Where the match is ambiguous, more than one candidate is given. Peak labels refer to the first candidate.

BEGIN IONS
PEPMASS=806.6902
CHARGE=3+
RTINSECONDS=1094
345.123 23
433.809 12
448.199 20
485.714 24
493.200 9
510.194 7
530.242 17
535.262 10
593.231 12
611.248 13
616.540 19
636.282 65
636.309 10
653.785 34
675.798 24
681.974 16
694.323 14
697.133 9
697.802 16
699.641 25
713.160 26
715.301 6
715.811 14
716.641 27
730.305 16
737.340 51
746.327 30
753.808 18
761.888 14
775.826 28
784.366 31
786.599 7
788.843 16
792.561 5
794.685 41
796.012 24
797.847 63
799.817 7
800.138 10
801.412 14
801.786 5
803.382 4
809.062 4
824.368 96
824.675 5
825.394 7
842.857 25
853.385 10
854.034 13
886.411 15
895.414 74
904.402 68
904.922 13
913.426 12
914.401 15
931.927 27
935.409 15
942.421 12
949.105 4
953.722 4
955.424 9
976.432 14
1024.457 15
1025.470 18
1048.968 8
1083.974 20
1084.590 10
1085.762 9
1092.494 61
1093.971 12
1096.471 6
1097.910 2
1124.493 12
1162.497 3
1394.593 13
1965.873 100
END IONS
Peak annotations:
737.340: y7
824.368: y8 +S
895.414: y9 +A
1024.457: y10 +E
904.402: y17++
1965.873: y19 +GT
1048.968: y20++ +M
699.641: y20+++
1092.494: y21++ +S
510.194: b5
611.248: b6 +T
1394.593: b13
697.802: b13++
797.847: b15++ +EA
935.409: b18++ +STS
1083.974: y21-NH3++
593.231: b6-H2O
976.432: b9-NH3
653.785: b12-NH3++
753.808: b14-NH3++
788.843: b15-H2O++
Candidate sequences:
  SFSMGTPREESNAEASTSDASTR 90%
Formula: C95H152N30O42S
Monoisotopic mass: 2417.0401 Da
Matched intensity: 47%
Bonds covered: 10 of 22
Neutral mass: 2417.049 Da

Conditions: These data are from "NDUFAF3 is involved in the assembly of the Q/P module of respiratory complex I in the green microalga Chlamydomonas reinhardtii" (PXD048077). organism=Chlamydomonas reinhardtii. The study asks how mitochondrial complex I, including the ferredoxin bridge and carbonic anhydrase domain, is assembled in Chlamydomonas reinhardtii, focusing on the assembly factor NDUFAF3. Mitochondria from a strain with C-terminally 3xFLAG-tagged NDUFAF3 were used for anti-FLAG immunoprecipitations, compared with wild-type mitochondria. Protein G immunoprecipitations with or without TYKY antibodies were also run, and interacting proteins were identified by mass spectrometry. Sample conditions: material: purified mitochondria; extract: immunoprecipitation eluate. The digesting enzyme was trypsin. Measured on Q Exactive.